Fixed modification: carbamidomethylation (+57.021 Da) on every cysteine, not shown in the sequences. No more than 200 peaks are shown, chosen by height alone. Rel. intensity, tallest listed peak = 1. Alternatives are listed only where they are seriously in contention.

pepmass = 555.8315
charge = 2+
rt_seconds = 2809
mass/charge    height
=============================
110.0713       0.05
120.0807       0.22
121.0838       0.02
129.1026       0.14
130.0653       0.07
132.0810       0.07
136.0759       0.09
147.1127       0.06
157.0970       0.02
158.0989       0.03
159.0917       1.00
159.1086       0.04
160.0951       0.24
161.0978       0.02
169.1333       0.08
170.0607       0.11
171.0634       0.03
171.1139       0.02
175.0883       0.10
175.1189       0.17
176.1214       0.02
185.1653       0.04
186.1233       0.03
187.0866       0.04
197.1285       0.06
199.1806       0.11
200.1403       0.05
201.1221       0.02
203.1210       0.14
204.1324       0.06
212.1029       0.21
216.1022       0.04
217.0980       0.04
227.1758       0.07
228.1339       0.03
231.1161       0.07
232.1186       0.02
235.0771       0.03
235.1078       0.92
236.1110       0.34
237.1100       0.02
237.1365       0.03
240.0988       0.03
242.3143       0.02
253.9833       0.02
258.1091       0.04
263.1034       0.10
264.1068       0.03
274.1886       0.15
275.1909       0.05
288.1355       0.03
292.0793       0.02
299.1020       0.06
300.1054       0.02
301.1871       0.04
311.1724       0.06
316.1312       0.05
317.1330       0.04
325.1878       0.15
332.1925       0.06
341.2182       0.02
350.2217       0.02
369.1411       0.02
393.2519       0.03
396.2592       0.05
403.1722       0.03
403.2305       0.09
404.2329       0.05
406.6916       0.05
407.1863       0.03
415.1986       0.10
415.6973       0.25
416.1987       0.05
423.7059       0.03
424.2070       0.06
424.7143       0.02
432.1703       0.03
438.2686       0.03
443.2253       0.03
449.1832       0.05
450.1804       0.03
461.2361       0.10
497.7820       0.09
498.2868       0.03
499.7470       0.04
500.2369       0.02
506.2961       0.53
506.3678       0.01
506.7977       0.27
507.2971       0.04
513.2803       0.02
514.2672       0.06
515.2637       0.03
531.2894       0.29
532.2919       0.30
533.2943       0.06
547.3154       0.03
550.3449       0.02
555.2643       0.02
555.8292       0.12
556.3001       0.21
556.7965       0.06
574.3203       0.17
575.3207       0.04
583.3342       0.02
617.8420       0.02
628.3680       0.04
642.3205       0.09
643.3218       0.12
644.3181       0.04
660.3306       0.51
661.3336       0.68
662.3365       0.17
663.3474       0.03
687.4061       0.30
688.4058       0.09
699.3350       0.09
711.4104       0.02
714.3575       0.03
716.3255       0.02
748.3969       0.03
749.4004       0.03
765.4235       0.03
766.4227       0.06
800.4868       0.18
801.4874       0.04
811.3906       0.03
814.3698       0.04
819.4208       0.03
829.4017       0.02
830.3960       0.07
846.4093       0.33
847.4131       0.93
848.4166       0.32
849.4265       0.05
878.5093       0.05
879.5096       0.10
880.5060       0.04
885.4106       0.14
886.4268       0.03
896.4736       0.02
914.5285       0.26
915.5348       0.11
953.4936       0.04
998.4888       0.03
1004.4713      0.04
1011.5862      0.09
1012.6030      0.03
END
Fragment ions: 147.1127 (y1), 204.1324 (y2), 332.1925 (y3), 461.2361 (y4), 574.3203 (y5), 687.4061 (y6), 800.4868 (y7), 914.5285 (y8), 1011.5862 (y9), 506.2961 (y9^2), 197.1285 (b2), 311.1724 (b3), 129.1026 (y1-H2O), 186.1233 (y2-H2O), 443.2253 (y4-H2O), 497.7820 (y9-NH3^2), 169.1333 (a2), 547.3154 (prec-NH3^2), 555.8292 (prec^2), 498.2868 (y9-NH3^2 iso1), 506.7977 (y9^2 iso1), 507.2971 (y9^2 iso2), 575.3207 (y5 iso1), 688.4058 (y6 iso1), 801.4874 (y7 iso1), 915.5348 (y8 iso1)
Peptide call: VPNILLEQGK
Conf.: 99%
Modified residues: none; Chemical formula: C50H87N13O15; Calculated monoisotopic mass: 1109.6445 Da; From protein: Citrate synthase, mitochondrial (Cs, Q9CZU6); Location: 384-393; Taxon: Mus musculus; Measured neutral mass: 1109.648 Da; Termini: one end was not made by the enzyme; Order not fixed by the main ion series: none

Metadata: Sample from Mus musculus. Conditions of this sample: material: primary myoblasts; genotype: floxed control (Tnf flox); time: 2 days differentiation; extract: cytoplasmic protein fraction. The protein sample was treated with trypsin for digestion. The instrument was Orbitrap Exploris 480, and the fragmentation method was HCD.